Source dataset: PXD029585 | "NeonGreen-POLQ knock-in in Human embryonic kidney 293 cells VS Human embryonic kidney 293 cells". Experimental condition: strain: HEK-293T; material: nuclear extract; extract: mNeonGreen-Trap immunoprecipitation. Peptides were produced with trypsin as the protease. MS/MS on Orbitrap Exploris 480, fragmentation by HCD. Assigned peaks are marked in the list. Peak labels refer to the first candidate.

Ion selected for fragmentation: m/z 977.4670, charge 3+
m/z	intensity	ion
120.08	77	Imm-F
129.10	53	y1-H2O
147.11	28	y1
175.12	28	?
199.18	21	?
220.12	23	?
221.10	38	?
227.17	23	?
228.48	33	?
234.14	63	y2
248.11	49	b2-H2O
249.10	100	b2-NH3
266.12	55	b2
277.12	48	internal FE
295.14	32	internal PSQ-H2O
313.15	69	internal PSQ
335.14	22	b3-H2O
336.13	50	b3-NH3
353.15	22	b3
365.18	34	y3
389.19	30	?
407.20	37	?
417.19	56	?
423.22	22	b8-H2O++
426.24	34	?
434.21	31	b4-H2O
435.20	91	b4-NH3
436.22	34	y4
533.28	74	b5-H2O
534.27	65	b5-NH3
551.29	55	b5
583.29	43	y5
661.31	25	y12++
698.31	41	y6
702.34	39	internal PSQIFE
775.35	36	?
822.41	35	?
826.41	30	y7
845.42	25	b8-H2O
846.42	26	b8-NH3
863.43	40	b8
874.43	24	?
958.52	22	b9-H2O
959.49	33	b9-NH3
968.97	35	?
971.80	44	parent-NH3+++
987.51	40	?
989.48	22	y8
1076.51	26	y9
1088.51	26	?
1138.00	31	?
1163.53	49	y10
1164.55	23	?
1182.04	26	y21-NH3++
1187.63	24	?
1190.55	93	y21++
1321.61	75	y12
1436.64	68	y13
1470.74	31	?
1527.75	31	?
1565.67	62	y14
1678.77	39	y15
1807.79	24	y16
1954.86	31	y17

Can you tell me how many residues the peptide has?
The peptide has 26 residues.

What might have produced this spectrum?
QHSVVPSQIFELEDGTSSYKDFAMSK [99%]

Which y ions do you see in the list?
y1, y2, y3, y4, y5, y6, y7, y8, y9, y10, y12, y13, y14, y15, y16, y17 and y21.

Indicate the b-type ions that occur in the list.
b2, b3, b5 and b8.

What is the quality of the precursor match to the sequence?
Against the calculated m/z of 977.4674, the error is -0.4 ppm.